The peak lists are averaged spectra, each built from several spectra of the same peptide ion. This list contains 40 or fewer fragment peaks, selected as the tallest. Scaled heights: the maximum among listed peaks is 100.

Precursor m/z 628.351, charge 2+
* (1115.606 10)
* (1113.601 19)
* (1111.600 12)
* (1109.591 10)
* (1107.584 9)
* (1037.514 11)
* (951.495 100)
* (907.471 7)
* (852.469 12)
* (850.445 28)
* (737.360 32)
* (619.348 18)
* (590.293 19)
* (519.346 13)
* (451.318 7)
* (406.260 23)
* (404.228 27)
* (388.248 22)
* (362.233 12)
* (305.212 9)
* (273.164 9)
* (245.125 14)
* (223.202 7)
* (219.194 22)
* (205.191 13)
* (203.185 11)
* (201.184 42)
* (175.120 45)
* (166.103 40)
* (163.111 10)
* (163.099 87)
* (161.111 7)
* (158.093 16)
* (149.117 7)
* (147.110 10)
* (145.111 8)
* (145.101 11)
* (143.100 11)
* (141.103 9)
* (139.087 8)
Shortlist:
* [+304.2054]-TIFGEAASR | near certain
Modifications: an iTRAQ 8-plex tag on the N-terminus; Formula: C48[13C]7H90N15[15N]O17; Matched intensity: 32%; Backbone bonds with an ion: 5 of 8; Protein's organism: Escherichia coli; Order not fixed by the main ion series: G4-E5, A6-S8
Peak identities:
* (1115.606 10) "unknown"
* (1113.601 19) "unknown"
* (1111.600 12) "unknown"
* (1109.591 10) "unknown"
* (1107.584 9) "unknown"
* (1037.514 11) "unknown"
* (951.495 100) "unknown"
* (907.471 7) "unknown"
* (852.469 12) "b5"
* (850.445 28) "y8"
* (737.360 32) "y7"
* (619.348 18) "parent-H2O(2+)"
* (590.293 19) "y6"
* (519.346 13) "b2"
* (451.318 7) "unknown"
* (406.260 23) "b1"
* (404.228 27) "y4"
* (388.248 22) "unknown"
* (362.233 12) "unknown"
* (305.212 9) "tag ion"
* (273.164 9) "unknown"
* (245.125 14) "y2-NH3"
* (223.202 7) "unknown"
* (219.194 22) "unknown"
* (205.191 13) "unknown"
* (203.185 11) "unknown"
* (201.184 42) "unknown"
* (175.120 45) "y1"
* (166.103 40) "unknown"
* (163.111 10) "unknown"
* (163.099 87) "unknown"
* (161.111 7) "unknown"
* (158.093 16) "y1-NH3"
* (149.117 7) "unknown"
* (147.110 10) "unknown"
* (145.111 8) "unknown"
* (145.101 11) "unknown"
* (143.100 11) "unknown"
* (141.103 9) "unknown"
* (139.087 8) "unknown"

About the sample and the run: In terms of species, the sample is from Escherichia coli. These are HCD spectra.